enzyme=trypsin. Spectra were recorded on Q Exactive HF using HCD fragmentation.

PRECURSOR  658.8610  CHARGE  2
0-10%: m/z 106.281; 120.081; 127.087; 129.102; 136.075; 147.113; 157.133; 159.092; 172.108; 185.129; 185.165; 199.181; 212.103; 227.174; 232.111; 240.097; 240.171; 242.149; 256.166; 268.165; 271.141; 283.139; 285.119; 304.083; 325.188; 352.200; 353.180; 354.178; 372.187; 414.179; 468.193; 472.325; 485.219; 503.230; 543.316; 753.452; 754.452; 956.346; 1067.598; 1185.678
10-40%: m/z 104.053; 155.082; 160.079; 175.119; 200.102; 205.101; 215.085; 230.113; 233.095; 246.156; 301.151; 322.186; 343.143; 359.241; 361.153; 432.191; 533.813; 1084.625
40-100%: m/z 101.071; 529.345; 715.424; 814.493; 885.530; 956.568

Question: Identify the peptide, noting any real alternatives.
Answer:
#1 MTQAAVWGLLAR - confident

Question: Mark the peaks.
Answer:
101.07 imm(Q)
104.05 imm(M)
157.13 int LA-CO
159.09 imm(W)
172.11 int QA-CO
175.12 y1
185.13 int LA
199.18 int LL-CO
200.10 int QA
205.10 a2
212.10 int TQ-H2O
215.09 b2-H2O
227.17 int LL
230.11 int TQ
233.10 b2
242.15 int AAV
246.16 y2
271.14 int QAA
283.14 int TQA-H2O
301.15 int TQA
343.14 b3-H2O
359.24 y3
361.15 b3
372.19 int TQAA
414.18 b4-H2O
432.19 b4
472.33 y4
485.22 b5-H2O
503.23 b5
529.35 y5
715.42 y6
814.49 y7
885.53 y8
956.57 y9
1067.60 y10-NH3
1084.63 y10
1185.68 y11

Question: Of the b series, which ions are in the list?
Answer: b2, b3, b4 and b5.